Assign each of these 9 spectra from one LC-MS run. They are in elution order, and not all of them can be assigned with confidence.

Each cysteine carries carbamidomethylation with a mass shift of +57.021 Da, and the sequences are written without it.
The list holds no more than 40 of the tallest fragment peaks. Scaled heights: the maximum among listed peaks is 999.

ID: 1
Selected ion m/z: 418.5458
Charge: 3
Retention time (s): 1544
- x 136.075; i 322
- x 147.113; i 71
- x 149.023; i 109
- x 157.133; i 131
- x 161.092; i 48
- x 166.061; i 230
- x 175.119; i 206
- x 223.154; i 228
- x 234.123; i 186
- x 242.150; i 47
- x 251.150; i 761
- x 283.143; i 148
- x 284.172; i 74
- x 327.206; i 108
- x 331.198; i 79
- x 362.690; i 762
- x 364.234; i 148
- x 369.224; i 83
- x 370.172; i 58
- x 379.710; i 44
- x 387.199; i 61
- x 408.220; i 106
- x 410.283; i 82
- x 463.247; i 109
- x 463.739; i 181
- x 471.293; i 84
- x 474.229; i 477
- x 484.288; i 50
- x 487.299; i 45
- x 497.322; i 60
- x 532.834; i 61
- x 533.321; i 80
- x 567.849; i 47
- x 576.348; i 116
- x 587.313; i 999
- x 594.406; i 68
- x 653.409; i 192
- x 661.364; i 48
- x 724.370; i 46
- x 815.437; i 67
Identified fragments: 136.075 immonium Y, 175.119 y1, 463.739 y9-NH3²⁺, 283.143 a2, 463.247 y9-H2O²⁺, 408.220 y8²⁺, 815.437 y8, 661.364 y6, 487.299 y4, 379.710 y7²⁺
Possible sequences:
1) YFQGPSSSKPR	85%
Mods: none
Chemical formula: C56H84N16O17
Bond coverage: 5 of 10

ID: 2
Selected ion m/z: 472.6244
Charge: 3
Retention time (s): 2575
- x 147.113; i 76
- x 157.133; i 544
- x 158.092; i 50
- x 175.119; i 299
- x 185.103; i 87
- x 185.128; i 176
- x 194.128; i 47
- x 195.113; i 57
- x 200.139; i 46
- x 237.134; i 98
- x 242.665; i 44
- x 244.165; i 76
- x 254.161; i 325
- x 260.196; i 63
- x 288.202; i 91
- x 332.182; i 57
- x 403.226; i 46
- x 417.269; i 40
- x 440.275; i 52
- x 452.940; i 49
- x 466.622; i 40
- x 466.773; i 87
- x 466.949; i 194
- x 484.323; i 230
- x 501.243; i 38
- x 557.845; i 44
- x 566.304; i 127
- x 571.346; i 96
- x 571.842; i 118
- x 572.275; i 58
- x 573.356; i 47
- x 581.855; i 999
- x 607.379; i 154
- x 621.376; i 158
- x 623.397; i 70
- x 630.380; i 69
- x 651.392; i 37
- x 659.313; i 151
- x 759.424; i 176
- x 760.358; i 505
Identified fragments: 581.855 y11²⁺, 254.161 b2, 175.119 y1, 484.323 y4, 466.949 parent-NH3³⁺, 621.376 b12²⁺, 566.304 b6, 571.842 b11²⁺, 237.134 b2-NH3, 466.773 b9²⁺, 623.397 y5-NH3, 332.182 b7²⁺, 440.275 y12³⁺, 158.092 y1-NH3, 242.665 y4²⁺, 417.269 y7-NH3²⁺, 466.622 parent-H2O³⁺, 651.392 y12-NH3²⁺
Possible sequences:
1) PRPASGPIRPIVR	99%
Mods: none
Chemical formula: C63H110N22O15
Bond coverage: 7 of 12

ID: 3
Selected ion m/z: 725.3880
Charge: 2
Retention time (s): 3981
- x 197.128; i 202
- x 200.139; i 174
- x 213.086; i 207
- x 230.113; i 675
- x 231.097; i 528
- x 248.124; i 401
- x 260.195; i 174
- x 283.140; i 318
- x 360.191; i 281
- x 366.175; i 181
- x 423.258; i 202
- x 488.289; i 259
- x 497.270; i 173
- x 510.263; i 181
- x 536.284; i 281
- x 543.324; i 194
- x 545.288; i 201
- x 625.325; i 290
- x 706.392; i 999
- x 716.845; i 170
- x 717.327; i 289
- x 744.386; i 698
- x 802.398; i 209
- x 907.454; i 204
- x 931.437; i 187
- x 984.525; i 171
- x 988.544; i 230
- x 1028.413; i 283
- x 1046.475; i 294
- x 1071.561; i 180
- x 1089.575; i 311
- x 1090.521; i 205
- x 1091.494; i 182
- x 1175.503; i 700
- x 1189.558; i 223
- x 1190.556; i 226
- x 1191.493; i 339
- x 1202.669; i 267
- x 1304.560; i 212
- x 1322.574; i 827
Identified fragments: 706.392 b6, 744.386 y7, 230.113 y2-H2O, 231.097 y2-NH3, 248.124 y2, 283.140 PGQ internal, 1089.575 b10, 536.284 b10-H2O²⁺, 360.191 PVY internal, 1202.669 b11, 488.289 KPVY internal, 988.544 b9, 907.454 y8, 197.128 PV internal, 545.288 b10²⁺, 543.324 b5, 1071.561 b10-H2O, 200.139 AK internal, 497.270 PGQTL internal
Possible sequences:
1) FAKPVYPGQTLQT	90%
Mods: none
Chemical formula: C68H104N16O19
Bond coverage: 5 of 12

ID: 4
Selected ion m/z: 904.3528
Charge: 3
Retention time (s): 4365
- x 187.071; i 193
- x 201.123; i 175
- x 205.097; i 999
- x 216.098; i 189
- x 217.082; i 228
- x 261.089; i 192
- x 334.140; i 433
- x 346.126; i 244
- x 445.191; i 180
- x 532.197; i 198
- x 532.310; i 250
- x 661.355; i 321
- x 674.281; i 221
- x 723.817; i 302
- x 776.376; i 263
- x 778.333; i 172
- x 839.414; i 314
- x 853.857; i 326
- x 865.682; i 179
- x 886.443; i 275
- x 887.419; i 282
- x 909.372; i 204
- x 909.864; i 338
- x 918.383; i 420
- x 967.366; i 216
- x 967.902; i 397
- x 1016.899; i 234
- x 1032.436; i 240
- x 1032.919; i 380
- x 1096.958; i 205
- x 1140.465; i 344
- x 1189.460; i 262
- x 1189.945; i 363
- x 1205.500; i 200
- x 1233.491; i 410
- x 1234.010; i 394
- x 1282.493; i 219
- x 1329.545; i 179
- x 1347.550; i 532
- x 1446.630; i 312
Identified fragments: 205.097 b2, 1347.550 y11-H3PO4, 334.140 b3, 918.383 y15-H3PO4²⁺, 1233.491 y21-H3PO4²⁺, 967.902 y16-H3PO4²⁺, 1140.465 y19-H3PO4²⁺, 853.857 y14-H3PO4²⁺, 661.355 y5, 1446.630 y12-H3PO4, 723.817 y12-H3PO4²⁺, 887.419 y7-H2O, 776.376 y6, 1189.460 y19²⁺, 532.310 y4, 346.126 ESE internal, 1032.436 y17-H3PO4²⁺, 1016.899 y16²⁺, 217.082 ES internal, 674.281 y11-H3PO4²⁺, 1282.493 y21²⁺, 967.366 y15²⁺, 1096.958 y18-H3PO4²⁺, 187.071 GE internal, 261.089 EM internal, 445.191 SEEV internal, 778.333 b7
Possible sequences:
1) FGESEEVEMEVES(ph)DEEDEKQEK	90%
Mods: phosphorylation on S13
Chemical formula: C107H164N25O53PS
Bond coverage: 8 of 21

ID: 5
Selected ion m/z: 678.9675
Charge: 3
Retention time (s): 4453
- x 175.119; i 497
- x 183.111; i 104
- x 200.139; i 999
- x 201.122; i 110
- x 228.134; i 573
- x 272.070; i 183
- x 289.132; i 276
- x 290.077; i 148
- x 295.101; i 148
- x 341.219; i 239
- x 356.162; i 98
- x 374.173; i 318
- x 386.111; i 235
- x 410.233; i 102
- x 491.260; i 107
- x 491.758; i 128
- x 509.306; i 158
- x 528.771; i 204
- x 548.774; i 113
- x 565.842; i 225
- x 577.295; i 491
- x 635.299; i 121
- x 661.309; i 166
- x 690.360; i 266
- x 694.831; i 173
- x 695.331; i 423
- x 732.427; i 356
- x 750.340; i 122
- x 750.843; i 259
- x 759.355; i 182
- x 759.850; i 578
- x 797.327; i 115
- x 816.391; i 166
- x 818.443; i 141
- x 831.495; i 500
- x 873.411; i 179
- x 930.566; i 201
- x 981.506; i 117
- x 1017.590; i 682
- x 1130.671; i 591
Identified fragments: 759.850 y11²⁺ isotope, 175.119 y1, 695.331 y10²⁺ isotope, 690.360 y5, 750.843 y11-NH3²⁺, 386.111 b3-H2O, 272.070 b2-H2O, 759.355 y11²⁺, 694.831 y10²⁺, 290.077 b2, 818.443 y6, 491.758 y7²⁺ isotope, 750.340 y11-H2O²⁺, 981.506 y7, 548.774 y8²⁺, 491.260 y7²⁺
Possible sequences:
1) ECNIEYEDYKECLLR picked at isotope +1	98%
Mods: only the fixed ones
Chemical formula: C86H132N22O31S2
Bond coverage: 8 of 14

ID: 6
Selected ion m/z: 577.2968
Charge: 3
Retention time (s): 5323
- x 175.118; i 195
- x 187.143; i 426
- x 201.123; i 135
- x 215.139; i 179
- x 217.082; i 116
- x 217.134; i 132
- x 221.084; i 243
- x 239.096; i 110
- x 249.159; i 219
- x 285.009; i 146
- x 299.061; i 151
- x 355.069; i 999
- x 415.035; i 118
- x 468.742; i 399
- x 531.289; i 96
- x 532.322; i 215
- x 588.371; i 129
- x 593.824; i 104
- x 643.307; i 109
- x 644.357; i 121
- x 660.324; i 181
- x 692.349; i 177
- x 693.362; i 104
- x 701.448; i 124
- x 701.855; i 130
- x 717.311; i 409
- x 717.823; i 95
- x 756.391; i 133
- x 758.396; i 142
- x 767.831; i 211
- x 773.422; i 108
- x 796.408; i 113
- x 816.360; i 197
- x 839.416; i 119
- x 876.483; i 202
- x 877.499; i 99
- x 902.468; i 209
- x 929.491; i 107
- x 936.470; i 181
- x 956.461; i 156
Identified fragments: 902.468 y7, 175.118 y1, 660.324 y5, 956.461 b8, 756.391 b6, 643.307 b5, 773.422 y6, 531.289 y4
Possible sequences:
1) LRDEELAELENELR picked at isotope +1	99%
Mods: none
Chemical formula: C72H121N21O28
Bond coverage: 7 of 13

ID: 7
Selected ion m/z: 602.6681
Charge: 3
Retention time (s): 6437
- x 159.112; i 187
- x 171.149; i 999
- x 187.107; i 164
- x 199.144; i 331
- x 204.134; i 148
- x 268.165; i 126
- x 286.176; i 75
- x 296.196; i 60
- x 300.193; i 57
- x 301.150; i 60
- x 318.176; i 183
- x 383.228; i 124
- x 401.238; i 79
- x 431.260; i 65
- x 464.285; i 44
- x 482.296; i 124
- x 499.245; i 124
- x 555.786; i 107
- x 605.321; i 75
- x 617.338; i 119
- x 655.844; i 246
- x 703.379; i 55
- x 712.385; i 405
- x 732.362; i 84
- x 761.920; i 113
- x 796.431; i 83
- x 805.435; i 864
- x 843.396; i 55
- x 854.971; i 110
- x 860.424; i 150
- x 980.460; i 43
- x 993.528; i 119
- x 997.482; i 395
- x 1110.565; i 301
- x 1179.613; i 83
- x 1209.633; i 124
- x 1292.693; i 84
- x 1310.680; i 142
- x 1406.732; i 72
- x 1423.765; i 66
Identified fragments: 383.228 b4-H2O, 1292.693 b11, 1179.613 b10, 796.431 y13²⁺, 401.238 b4, 703.379 y11²⁺
Possible sequences:
1) TISVQFN(deam)QLFLRPNK	10%
2) TISVQ(deam)FNQLFLRPNK	5%
3) TISVQFNQ(deam)LFLRPNK	5%
4) TISVQFNQLFLRPN(deam)K	5%
The peaks do not settle the modification site.

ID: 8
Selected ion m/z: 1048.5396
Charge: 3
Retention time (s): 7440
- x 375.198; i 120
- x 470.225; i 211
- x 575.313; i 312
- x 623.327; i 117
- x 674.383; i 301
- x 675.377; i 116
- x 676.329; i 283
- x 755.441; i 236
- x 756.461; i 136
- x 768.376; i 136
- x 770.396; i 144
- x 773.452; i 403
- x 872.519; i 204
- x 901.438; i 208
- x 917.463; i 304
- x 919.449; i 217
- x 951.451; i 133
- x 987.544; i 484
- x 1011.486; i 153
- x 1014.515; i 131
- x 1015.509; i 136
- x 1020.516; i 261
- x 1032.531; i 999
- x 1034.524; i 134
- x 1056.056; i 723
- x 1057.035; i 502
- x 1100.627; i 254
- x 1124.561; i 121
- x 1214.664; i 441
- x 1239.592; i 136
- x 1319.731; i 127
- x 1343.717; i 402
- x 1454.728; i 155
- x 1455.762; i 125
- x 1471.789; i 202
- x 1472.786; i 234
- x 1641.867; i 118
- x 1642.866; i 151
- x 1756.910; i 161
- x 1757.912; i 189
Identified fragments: 1032.531 b9, 1056.056 y20²⁺, 987.544 y9, 1214.664 y11, 773.452 y7, 1343.717 y12, 575.313 y5, 674.383 y6, 1100.627 y10, 755.441 y7-H2O, 1472.786 y13 isotope, 919.449 b8, 470.225 PGTVD internal, 901.438 b8-H2O, 872.519 y8, 1471.789 y13, 1757.912 y16 isotope, 1756.910 y16, 1454.728 y13-NH3, 1642.866 y15 isotope, 1015.509 b9-NH3, 1014.515 b9-H2O, 375.198 y3, 1641.867 y15
Possible sequences:
1) YNKPSETVIPGTVDGLQENLDVVVSLAER picked at isotope +1	90%
Mods: none
Chemical formula: C137H224N36O48
Bond coverage: 14 of 28

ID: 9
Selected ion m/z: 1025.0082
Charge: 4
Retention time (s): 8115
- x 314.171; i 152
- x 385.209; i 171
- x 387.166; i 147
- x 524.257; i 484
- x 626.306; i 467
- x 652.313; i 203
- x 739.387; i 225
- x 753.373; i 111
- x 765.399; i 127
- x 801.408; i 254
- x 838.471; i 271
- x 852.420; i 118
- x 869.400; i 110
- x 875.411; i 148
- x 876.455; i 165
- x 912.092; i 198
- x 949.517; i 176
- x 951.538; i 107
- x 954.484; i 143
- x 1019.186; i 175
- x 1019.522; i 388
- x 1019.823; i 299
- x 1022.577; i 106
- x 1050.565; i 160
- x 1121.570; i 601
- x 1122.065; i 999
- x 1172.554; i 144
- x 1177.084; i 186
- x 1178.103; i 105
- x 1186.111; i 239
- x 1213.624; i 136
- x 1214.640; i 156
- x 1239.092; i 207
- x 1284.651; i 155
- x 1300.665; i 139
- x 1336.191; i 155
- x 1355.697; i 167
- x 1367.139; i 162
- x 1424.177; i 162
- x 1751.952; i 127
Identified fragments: 1122.065 y21²⁺ isotope, 1121.570 y21²⁺, 524.257 y4, 652.313 y5, 1177.084 y22-NH3²⁺, 949.517 y8, 385.209 b4, 1355.697 y12, 1050.565 y9, 1284.651 y11, 314.171 b3, 875.411 b8, 1213.624 y10, 765.399 y6
Possible sequences:
1) ALEAFDLDPAQWGVNVQPYSGSPANLAAYTALLQPHDR picked at isotope +1	40%
2) ALEAFDLDPAQWGVNVQPYSGSPAN(deam)LAAYTALLQPHDR	35%
3) ALEAFDLDPAQ(deam)WGVNVQPYSGSPANLAAYTALLQPHDR	5%

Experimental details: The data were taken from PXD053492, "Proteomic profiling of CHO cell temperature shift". The sample is from Cricetulus griseus. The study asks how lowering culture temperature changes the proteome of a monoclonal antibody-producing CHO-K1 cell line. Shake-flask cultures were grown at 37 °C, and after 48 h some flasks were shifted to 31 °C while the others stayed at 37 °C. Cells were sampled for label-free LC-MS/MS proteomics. Sample details: strain: CHO-K1 (monoclonal antibody producing); material: cells; medium: SFM-II; treatment: 37 °C (no shift). enzyme=trypsin. Acquired on Orbitrap Eclipse with HCD.